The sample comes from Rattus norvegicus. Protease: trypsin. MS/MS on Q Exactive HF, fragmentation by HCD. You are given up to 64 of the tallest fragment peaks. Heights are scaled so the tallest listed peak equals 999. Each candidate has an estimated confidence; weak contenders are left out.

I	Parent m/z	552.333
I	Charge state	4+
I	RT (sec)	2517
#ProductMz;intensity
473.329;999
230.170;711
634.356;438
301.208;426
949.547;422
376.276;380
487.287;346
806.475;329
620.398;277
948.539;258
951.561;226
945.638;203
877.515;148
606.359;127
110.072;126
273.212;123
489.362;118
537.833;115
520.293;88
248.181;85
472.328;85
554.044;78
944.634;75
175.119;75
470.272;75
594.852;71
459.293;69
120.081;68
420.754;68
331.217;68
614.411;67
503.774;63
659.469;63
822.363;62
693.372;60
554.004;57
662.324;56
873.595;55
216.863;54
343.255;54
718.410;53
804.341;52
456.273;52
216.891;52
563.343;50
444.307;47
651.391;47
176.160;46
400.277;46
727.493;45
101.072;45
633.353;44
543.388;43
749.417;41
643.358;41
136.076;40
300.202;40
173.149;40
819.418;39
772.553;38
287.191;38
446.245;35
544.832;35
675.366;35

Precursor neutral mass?
First m/z − 1.00728, then × 4: 2205.303 Da.

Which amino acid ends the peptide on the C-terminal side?
K, that is, lysine.

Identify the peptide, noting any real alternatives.
[+229.1629]-AFGSTIVINPEK[+229.1629]DK[+229.1629]
Probability: 99%
Alternatives: none in contention

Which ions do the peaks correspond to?
F immonium 120.081
tag ion 230.170
a1 273.212
b1 301.208
y1 376.276
b3-H2O 487.287
y5 2+ 537.833
y6 2+ 594.852
y7 2+ 651.391
b5-H2O 675.366
b5 693.372
b6 806.475